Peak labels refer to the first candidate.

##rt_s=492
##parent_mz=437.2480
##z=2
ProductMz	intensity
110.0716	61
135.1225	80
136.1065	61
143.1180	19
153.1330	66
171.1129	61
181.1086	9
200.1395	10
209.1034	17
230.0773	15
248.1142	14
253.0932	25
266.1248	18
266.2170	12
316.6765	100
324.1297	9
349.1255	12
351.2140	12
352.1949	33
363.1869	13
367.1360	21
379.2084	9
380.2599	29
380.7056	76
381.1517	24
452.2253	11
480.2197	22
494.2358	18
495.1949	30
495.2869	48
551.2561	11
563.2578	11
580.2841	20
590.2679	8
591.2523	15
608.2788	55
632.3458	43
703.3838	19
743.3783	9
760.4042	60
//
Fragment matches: 153.13 -> y1 +K(+6), 266.22 -> y2 +L, 380.26 -> y3 +N, 495.29 -> y4 +D, 632.35 -> y5 +H, 316.68 -> y5^2, 703.38 -> y6 +A, 352.19 -> y6^2, 760.40 -> y7 +G, 380.71 -> y7^2, 171.11 -> b2 +LG, 379.21 -> b4 +AH, 494.24 -> b5 +D, 608.28 -> b6 +N, 135.12 -> y1-H2O, 136.11 -> y1-NH3, 743.38 -> y7-NH3, 590.27 -> b6-H2O, 591.25 -> b6-NH3, 143.12 -> a2, 351.21 -> a4, 580.28 -> a6, 181.11 -> internal AH-CO, 209.10 -> internal AH, 230.08 -> internal DN, 253.09 -> internal HD, 266.12 -> internal GAH, 324.13 -> internal AHD, 367.14 -> internal HDN, 381.15 -> internal GAHD, 480.22 -> internal HDNL, 110.07 -> imm. H
Interpretation: LGAHDNLK(+6) (prob. 99%)
Modified residues: a heavy SILAC label on K8 | Precursor mass error: +0.3 ppm | Backbone bonds with an ion: 7 of 7 | Order not fixed by the main ion series: none

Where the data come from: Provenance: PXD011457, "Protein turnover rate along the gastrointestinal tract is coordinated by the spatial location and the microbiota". The material is from Mus musculus. Conditions of this sample: treatment: germ-free. Peptides were generated by digestion with trypsin. Ions fragmented via HCD.